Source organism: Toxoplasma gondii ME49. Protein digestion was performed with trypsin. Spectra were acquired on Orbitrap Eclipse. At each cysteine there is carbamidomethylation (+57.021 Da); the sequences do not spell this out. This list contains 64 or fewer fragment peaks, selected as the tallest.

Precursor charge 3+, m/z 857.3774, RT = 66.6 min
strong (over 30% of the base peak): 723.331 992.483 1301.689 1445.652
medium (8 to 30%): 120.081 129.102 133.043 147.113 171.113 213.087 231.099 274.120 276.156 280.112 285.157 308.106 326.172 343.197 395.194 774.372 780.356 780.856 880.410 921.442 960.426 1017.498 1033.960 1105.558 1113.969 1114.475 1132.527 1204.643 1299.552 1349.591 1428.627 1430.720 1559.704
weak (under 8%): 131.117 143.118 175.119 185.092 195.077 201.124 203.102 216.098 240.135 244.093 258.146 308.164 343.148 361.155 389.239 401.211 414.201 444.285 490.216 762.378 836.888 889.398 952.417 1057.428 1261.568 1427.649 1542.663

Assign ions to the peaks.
[(147.11, "y1 +K"), (276.16, "y2 +E"), (389.24, "y3 +L"), (1017.50, "y8"), (1132.53, "y9 +D"), (1261.57, "y10 +E"), (1445.65, "y12 +PS"), (723.33, "y12(2+)"), (1559.70, "y13 +N"), (780.36, "y13(2+)"), (836.89, "y14(2+) +L"), (880.41, "y15(2+) +S"), (960.43, "y16(2+) +C"), (1033.96, "y17(2+) +F"), (1113.97, "y18(2+) +C"), (231.10, "b2 +ET"), (129.10, "y1-18"), (258.15, "y2-18"), (1427.65, "y12-18"), (1428.63, "y12-17"), (1542.66, "y13-17"), (213.09, "b2-18"), (326.17, "b3-18"), (203.10, "a2"), (185.09, "int PS"), (201.12, "int SL"), (216.10, "int DQ-28"), (244.09, "int DQ"), (280.11, "int CF-28"), (308.11, "int CF"), (361.16, "int CSL"), (120.08, "F immonium"), (133.04, "C(cam) immonium"), (780.86, "y13(2+) M+1"), (1114.48, "y18(2+) M+1")]

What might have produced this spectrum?
ETLCFCSLNPSEDQNRDDLEK (99%)

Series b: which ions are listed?
b2.